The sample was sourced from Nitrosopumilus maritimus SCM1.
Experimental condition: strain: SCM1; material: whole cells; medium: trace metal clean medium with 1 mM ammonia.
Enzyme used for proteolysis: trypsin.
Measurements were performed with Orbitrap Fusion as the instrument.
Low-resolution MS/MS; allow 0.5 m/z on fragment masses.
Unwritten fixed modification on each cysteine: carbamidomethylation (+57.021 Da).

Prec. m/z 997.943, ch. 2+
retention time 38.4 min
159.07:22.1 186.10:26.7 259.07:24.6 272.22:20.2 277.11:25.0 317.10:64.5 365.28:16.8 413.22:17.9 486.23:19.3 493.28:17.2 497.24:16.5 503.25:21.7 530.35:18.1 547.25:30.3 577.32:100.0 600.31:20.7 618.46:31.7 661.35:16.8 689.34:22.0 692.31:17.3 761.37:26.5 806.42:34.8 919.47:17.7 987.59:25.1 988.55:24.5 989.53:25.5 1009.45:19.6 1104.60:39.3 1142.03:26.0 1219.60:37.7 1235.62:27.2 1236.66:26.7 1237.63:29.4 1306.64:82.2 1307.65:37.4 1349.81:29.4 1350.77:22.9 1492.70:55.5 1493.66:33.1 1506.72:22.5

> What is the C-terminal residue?
K, that is, lysine.

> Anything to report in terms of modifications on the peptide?
No, none.

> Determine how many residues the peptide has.
17 residues.

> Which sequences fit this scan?
NAMWWSDGQINDPDFAK (confidence 99%)

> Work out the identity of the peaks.
159.07 imm(W); 186.10 b2+; 317.10 b3+; 365.28 y3+; 486.23 b4-NH3+; 503.25 b4+; 577.32 y5+; 661.35 a5+; 689.34 b5+; 692.31 y6+; 806.42 y7+; 919.47 y8+; 1104.60 y10+; 1219.60 y11+; 1306.64 y12+; 1307.65 y12+ iso1; 1492.70 y13+; 1493.66 y13+ iso1

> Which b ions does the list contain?
b2, b3, b4 and b5.

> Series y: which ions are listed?
y3, y5, y6, y7, y8, y10, y11, y12 and y13.